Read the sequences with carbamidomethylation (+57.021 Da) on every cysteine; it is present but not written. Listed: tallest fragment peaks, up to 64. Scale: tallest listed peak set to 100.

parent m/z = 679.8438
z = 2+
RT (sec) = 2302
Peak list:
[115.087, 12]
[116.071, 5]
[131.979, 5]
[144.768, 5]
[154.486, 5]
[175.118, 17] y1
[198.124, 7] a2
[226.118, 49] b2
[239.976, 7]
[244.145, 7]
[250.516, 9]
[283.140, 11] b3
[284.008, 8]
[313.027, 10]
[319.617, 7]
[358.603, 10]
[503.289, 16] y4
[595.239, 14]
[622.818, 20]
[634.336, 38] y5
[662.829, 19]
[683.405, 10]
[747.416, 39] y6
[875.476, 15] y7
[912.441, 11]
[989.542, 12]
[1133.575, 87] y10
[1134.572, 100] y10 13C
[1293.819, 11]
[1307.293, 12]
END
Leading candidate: PQGSNQLMNTLR
Confidence: 99%
Not ruled out: nothing close
Matched intensity: 66%; Bond coverage: 7 of 11; Source protein: ELL-associated factor 1 (EAF1, Q96JC9); Protein positions: 243-254; Protein's organism: Homo sapiens; Neutral mass: 1357.673 Da; Residues the ladder does not order: P1-Q2, S4-N5, N9-L11

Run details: Species: Homo sapiens. Digestion enzyme: trypsin. Precursors were fragmented using HCD.